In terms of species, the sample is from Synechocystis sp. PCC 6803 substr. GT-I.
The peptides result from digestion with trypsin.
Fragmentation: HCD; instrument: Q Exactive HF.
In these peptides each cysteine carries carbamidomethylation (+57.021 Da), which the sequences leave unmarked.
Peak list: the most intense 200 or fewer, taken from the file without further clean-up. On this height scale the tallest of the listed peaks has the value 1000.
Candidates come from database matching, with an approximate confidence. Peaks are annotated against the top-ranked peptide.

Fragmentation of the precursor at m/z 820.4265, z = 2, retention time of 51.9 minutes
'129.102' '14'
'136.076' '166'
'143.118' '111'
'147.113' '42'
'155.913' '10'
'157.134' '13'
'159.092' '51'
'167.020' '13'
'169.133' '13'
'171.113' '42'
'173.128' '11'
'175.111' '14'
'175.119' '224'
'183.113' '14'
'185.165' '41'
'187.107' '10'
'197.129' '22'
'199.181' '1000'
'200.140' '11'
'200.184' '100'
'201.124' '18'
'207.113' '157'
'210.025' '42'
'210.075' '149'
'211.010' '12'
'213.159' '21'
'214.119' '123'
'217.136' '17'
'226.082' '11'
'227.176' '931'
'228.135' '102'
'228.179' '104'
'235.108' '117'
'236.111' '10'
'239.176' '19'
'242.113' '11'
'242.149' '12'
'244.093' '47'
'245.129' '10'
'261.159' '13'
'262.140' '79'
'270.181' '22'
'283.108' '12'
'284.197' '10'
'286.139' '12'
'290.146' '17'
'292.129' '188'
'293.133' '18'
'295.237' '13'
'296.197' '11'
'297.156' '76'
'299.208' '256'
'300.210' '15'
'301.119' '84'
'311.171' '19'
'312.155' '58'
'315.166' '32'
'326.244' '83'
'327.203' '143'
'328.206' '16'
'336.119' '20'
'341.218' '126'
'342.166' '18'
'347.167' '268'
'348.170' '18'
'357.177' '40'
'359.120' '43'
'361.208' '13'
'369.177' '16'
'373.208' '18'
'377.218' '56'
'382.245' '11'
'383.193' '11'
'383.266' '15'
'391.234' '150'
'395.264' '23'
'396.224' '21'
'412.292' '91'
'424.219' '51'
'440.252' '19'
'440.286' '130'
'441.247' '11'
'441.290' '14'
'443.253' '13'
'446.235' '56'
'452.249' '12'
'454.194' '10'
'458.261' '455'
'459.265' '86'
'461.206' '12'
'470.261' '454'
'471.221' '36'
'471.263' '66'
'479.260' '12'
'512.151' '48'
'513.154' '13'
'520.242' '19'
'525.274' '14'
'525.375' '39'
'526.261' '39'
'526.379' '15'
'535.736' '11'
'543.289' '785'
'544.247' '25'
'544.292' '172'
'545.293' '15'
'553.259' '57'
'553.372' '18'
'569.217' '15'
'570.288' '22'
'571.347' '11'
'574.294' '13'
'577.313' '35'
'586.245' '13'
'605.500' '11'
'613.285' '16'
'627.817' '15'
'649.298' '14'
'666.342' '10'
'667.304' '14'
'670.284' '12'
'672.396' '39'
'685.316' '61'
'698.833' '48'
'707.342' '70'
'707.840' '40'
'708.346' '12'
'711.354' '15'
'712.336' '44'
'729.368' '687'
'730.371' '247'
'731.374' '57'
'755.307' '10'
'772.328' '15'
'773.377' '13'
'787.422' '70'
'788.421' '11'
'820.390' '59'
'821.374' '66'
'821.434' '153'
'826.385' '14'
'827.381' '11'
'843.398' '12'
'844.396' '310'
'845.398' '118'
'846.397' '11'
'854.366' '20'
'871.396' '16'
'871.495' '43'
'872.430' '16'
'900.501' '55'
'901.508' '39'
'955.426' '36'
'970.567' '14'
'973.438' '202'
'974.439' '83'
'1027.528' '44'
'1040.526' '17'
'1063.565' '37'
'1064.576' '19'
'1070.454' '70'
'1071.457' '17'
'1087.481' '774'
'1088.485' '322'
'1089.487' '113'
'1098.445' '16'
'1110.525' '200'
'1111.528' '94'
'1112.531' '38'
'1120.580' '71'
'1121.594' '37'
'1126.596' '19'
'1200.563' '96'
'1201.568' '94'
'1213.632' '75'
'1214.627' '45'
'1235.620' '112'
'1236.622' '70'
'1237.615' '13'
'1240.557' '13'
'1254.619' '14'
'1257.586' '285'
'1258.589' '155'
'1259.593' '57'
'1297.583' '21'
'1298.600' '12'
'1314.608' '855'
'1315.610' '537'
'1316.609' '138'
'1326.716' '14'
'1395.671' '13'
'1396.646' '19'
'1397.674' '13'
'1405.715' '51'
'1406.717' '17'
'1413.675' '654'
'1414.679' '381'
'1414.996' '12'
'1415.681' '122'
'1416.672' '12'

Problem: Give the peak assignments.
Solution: y1 +R 175.119, y2 +D 290.146, y3 +G 347.167, y4 +V 446.235, y5 +P 543.289, y6 +W 729.368, y7 +D 844.396, y8 +E 973.438, y9 +N 1087.481, y9^2 544.247, y10 +I 1200.563, y11 +G 1257.586, y12 +G 1314.608, y13 +V 1413.675, y13^2 707.342, b2 +LI 227.176, b3 +V 326.244, b4 +G 383.266, b5 +G 440.286, b6 +I 553.372, y5-H2O 525.274, y5-NH3 526.261, y6-H2O 711.354, y6-NH3 712.336, y7-H2O 826.385, y8-H2O 955.426, y9-NH3 1070.454, y9-NH3^2 535.736, y11-NH3 1240.557, y12-NH3 1297.583, y12-NH3^2 649.298, y13-H2O 1395.671, y13-NH3 1396.646, y13-NH3^2 698.833, a2 199.181, a5 412.292, a6 525.375, int GI-CO 143.118, int PV-CO 169.133, int GI 171.113, int IV-CO 185.165, int PV 197.129, int IN-CO 200.140, int IV 213.159, int VGG 214.119, int NE-H2O 226.082, int IN 228.135, int NE 244.093, int IVG 270.181, int IVGG 327.203, int INE 357.177, int NED 359.120, int PVGD 369.177, immonium W 159.092, a2 isotope 200.184, b2 isotope 228.179, int IVGG isotope 328.206, y3 isotope 348.170, b5 isotope 441.290, a6 isotope 526.379, y5 isotope 544.292, y5 2nd isotope 545.293, y13^2 isotope 707.840, y13^2 2nd isotope 708.346, y6 isotope 730.371, y6 2nd isotope 731.374, y7 isotope 845.398, y7 2nd isotope 846.397, y8 isotope 974.439, y9-NH3 isotope 1071.457, y9 isotope 1088.485, y9 2nd isotope 1089.487, y10 isotope 1201.568, y11 isotope 1258.589, y11 2nd isotope 1259.593, y12 isotope 1315.610, y12 2nd isotope 1316.609, y13 isotope 1414.679, y13 2nd isotope 1415.681

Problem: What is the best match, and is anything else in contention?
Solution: LIVGGINEDWPVGDR 99%

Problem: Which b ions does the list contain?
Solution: b2, b3, b4, b5 and b6.

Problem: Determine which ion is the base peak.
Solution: At m/z 199.181: a2, corresponding to the first 2 residues (LI), charge 1+, minus CO.